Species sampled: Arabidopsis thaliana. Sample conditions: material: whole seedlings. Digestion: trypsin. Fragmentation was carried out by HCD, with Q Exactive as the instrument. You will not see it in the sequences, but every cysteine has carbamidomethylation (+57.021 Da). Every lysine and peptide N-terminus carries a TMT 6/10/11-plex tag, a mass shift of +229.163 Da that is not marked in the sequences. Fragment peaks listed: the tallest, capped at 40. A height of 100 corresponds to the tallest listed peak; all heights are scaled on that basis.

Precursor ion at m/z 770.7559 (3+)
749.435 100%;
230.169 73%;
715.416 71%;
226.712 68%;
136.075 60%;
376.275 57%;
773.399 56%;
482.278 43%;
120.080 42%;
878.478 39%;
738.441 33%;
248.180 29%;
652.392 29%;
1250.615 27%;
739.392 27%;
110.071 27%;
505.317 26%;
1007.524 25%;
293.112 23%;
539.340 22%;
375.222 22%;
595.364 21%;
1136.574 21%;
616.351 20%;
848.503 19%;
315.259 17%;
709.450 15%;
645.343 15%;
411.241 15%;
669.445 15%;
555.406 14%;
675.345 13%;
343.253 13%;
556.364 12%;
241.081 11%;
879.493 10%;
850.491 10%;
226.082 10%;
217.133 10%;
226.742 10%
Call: ISEGVYEENVIVPFEK [near certain, 99%]
Formula: C101[13C]8H170N20[15N]2O32
Calculated mass: 2309.2561 Da
Mass error: -4.4 ppm
Matched intensity: 60%
Bond coverage: 12 of 15
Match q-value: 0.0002
Observed mass: 2309.246 Da
Residues whose order the peaks leave open: S2-G4, V10-I11
Matched peaks: y1+ (376.275) | y2+ (505.317) | y3+ (652.392) | y4+ (749.435) | y4++ (375.222) | y5+ (848.503) | b1+ (343.253) | b4+ (616.351) | b5+ (715.416) | b6+ (878.478) | b7+ (1007.524) | b8+ (1136.574) | b9+ (1250.615) | a1+ (315.259) | a6+ (850.491) | int. YE (293.112) | imm. F (120.080) | imm. Y (136.075) | whole tag (230.169) | b6+ M+1 (879.493)